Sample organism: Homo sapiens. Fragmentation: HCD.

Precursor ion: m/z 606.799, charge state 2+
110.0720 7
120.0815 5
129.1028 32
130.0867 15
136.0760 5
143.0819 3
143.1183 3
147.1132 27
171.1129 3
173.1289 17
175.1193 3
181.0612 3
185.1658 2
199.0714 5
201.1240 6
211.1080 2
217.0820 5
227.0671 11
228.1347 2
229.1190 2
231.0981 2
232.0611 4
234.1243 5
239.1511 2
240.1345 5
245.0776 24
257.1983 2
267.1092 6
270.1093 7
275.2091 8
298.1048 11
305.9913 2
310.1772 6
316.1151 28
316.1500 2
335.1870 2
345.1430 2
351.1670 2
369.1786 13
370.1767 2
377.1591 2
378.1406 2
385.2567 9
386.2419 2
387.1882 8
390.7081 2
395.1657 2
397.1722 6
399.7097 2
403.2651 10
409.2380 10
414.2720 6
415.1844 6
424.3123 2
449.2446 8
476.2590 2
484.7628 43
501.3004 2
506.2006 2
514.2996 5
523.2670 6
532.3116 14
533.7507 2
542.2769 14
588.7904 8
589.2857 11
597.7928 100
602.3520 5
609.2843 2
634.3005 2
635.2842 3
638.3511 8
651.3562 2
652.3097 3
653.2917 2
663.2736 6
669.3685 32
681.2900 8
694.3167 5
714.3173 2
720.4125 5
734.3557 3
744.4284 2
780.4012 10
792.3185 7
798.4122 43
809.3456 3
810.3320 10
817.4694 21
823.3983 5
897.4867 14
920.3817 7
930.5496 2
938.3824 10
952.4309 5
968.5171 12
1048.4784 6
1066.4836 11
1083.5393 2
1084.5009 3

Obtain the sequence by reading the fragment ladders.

Since the precursor at m/z 606.799 has charge 2+, its neutral mass is 1211.583 Da.

Start at 19.018 (water plus a proton) and follow the y series from the C-terminus:
y1 147.1132: +128.0954 = K
y2 275.2091: +128.0959 = K
y3 403.2651: +128.0560 = Q
y4 532.3116: +129.0465 = E
y5 669.3685: +137.0569 = H
y6 798.4122: +129.0437 = E
y7 897.4867: +99.0745 = V
y8 968.5171: +71.0304 = A
y9 1083.5393: +115.0222 = D
End of the y ladder to MH+: 129.05 = E

b series (read from the N-terminus; start 1.007, a proton):
b2 245.0776: +244.0703 = possibly D + E, or M(+15.99) + P (order not shown)
b3 316.1151: +71.0375 = A
b4 415.1844: +99.0693 = V
b6 681.2900: +266.1056 = possibly E + H (order not shown)
b7 810.3320: +129.0420 = E
b8 938.3824: +128.0504 = Q
b9 1066.4836: +128.1012 = K
Spacing between the final b ion and MH+ minus water: 128.10 = K

The assignment is EDAVEHEQKK, and calculation gives its mass as 1211.578 Da.

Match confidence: 0.99
Matched peaks: 110.07 = imm H, 129.10 = y1-H2O, 130.09 = y1-NH3, 143.12 = internal-AV-CO, 147.11 = y1, 171.11 = internal-AV, 201.12 = internal-VE-CO, 211.11 = internal-VE-H2O, 217.08 = a2, 227.07 = b2-H2O, 229.12 = internal-VE, 245.08 = b2, 257.20 = y2-H2O, 267.11 = internal-EH, 275.21 = y2, 298.10 = b3-H2O, 316.12 = b3, 335.19 = y5^2+, 377.16 = internal-HEQ-H2O, 385.26 = y3-H2O, 386.24 = y3-NH3, 387.19 = a4, 390.71 = y6-H2O^2+, 395.17 = internal-HEQ, 397.17 = b4-H2O, 399.71 = y6^2+, 403.27 = y3, 415.18 = b4, 449.24 = y7^2+, 484.76 = y8^2+, 514.30 = y4-H2O, 523.27 = internal-HEQK, 532.31 = y4, 533.75 = b9^2+, 542.28 = y9^2+, 597.79 = precursor-H2O^2+, 651.36 = y5-H2O, 653.29 = a6, 663.27 = b6-H2O, 669.37 = y5, 681.29 = b6, 780.40 = y6-H2O, 792.32 = b7-H2O, 798.41 = y6, 810.33 = b7, 897.49 = y7, 920.38 = b8-H2O, 938.38 = b8, 968.52 = y8, 1048.48 = b9-H2O, 1066.48 = b9, 1083.54 = y9